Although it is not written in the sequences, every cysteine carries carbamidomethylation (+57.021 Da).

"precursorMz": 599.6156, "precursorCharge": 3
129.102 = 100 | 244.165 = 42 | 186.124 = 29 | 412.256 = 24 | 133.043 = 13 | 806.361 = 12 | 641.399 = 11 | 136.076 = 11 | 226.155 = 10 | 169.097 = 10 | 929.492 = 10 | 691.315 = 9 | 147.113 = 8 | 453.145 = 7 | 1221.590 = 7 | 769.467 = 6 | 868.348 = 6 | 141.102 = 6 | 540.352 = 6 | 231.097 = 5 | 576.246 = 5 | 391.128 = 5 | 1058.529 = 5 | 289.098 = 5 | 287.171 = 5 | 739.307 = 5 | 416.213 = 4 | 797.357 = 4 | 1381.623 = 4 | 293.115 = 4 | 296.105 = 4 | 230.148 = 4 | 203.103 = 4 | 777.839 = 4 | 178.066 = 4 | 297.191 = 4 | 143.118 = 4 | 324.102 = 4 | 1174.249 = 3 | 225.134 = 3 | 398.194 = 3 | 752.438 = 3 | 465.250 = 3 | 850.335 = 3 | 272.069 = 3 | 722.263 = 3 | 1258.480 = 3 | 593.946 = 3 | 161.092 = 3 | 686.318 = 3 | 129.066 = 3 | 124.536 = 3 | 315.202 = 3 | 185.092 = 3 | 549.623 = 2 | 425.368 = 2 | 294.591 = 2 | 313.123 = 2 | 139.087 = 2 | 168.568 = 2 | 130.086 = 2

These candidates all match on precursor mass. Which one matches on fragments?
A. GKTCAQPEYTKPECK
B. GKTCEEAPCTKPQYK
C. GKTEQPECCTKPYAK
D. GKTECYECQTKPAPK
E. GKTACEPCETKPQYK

D fits best.

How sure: almost certain, 99%
Peak assignments:
129.10: y_1-H2O
130.09: y_1-NH3
133.04: imm(C(cam))
136.08: imm(Y)
147.11: y_1
169.10: b_2-NH3
186.12: b_2
203.10: TE-CO internal
226.16: y_2-H2O
230.15: KT internal
231.10: TE internal
244.17: y_2
287.17: b_3
289.10: CQ internal
293.12: YE internal
296.11: CY-CO internal
297.19: y_3-H2O
315.20: y_3
324.10: CY internal
391.13: TEC internal
412.26: y_4
416.21: b_4
453.15: ECY internal
465.25: y_8²⁺
540.35: y_5
576.25: b_5
593.95: prec-NH3³⁺
641.40: y_6
691.32: y_11²⁺
739.31: b_6
752.44: y_7-NH3
769.47: y_7
797.36: y_13-H2O²⁺
806.36: y_13²⁺
850.34: b_7-H2O
868.35: b_7
929.49: y_8
1058.53: y_9
1221.59: y_10
1381.62: y_11